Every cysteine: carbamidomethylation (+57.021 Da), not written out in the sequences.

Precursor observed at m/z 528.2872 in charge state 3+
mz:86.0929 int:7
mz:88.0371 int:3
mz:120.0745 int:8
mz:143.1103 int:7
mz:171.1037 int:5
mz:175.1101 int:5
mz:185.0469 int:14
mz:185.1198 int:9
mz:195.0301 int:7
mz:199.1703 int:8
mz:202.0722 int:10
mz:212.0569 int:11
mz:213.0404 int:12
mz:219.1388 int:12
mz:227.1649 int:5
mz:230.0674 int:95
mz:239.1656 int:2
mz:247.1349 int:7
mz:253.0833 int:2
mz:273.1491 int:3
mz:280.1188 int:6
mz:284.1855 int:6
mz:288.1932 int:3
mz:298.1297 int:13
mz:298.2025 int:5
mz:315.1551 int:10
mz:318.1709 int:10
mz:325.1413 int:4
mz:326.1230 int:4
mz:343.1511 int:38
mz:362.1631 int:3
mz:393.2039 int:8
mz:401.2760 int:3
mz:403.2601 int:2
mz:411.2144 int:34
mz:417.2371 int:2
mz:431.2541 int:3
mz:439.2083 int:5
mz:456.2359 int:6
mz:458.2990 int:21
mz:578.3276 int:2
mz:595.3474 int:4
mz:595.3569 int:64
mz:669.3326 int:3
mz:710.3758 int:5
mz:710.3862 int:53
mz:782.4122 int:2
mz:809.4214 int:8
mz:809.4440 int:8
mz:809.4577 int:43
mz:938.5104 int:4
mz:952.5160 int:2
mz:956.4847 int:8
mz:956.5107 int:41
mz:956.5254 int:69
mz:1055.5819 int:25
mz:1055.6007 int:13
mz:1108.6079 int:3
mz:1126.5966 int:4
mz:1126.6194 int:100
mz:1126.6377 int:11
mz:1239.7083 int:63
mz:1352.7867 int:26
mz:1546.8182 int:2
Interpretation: DNLIAVFVDHGLLR picked at isotope +1
Confidence: good
Alternative assignments: n/a
Modifications: none
Matched intensity: 61%
Neutral mass: 1581.840 Da (M+1 peak)
Order not fixed by the main ion series: D1-N2
Peak annotations:
| m/z | ion |
|---|---|
| 86.0929 | immonium L/I |
| 88.0371 | a1 |
| 175.1101 | y1 |
| 202.0722 | a2 |
| 212.0569 | b2-H2O |
| 213.0404 | b2-NH3 |
| 230.0674 | b2 |
| 288.1932 | y2 |
| 315.1551 | a3 |
| 325.1413 | b3-H2O |
| 326.1230 | b3-NH3 |
| 343.1511 | b3 |
| 362.1631 | int FVD |
| 401.2760 | y3 |
| 417.2371 | int AVFV |
| 431.2541 | int IAVF |
| 439.2083 | b4-NH3 |
| 456.2359 | b4 |
| 458.2990 | y4 |
| 578.3276 | y5-NH3 |
| 595.3569 | y5 |
| 710.3862 | y6 |
| 809.4577 | y7 |
| 938.5104 | y8-H2O |
| 956.5254 | y8 |
| 1055.6007 | y9 |
| 1108.6079 | y10-H2O |
| 1126.6377 | y10 |
| 1239.7083 | y11 |
| 1352.7867 | y12 |

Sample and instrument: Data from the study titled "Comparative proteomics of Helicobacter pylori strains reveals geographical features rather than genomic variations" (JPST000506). Sample conditions: organism: Helicobacter pylori. The digestion used trypsin.